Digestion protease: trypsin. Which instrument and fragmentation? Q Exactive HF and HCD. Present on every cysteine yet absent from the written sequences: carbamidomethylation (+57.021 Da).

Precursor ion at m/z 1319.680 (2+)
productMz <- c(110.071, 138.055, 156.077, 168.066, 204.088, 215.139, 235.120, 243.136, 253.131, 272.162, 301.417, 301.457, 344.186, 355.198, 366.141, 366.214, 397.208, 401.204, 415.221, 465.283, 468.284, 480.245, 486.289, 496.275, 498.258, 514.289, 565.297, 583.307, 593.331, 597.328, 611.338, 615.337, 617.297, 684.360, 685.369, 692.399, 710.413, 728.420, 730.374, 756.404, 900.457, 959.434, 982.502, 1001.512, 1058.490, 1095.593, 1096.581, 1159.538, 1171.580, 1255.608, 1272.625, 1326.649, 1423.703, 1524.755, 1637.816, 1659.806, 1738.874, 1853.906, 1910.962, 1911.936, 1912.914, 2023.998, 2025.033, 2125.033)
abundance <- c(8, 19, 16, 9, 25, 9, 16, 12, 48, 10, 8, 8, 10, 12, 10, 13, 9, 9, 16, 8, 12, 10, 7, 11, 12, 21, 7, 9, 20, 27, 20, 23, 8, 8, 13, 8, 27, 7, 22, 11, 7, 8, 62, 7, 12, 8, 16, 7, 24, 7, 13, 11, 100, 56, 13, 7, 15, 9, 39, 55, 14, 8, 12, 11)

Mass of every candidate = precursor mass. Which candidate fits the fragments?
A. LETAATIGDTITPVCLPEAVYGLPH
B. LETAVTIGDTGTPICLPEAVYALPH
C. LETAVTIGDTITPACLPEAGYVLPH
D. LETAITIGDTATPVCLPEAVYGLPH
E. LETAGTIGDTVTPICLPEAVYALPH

Select C (LETAVTIGDTITPACLPEAGYVLPH). Matched b and y fragment ions: 11 for A, 17 for B, 26 for C, 11 for D and 6 for E.

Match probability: 99%
Fragment ions:
1423.70: y13
982.50: y9
1524.76: y14
253.13: y2
1910.96: y18
710.41: b7-18
597.33: b6-18
615.34: b6
514.29: b5
156.08: y1
235.12: y2-18
415.22: b4
1096.58: b11-18
1738.87: y16
685.37: y6
1637.82: y15
366.21: y3
243.14: b2
496.28: b5-18
756.40: y7
2125.03: y20
1326.65: y12
272.16: int. TAV
344.19: b3
397.21: b4-18
1853.91: y17
215.14: a2
401.20: int. ETAV
2024.00: y19
1095.59: y10
465.28: y4
617.30: int. PEAGYV
110.07: imm H
1255.61: y11
728.42: b7
900.46: b9
1001.51: b10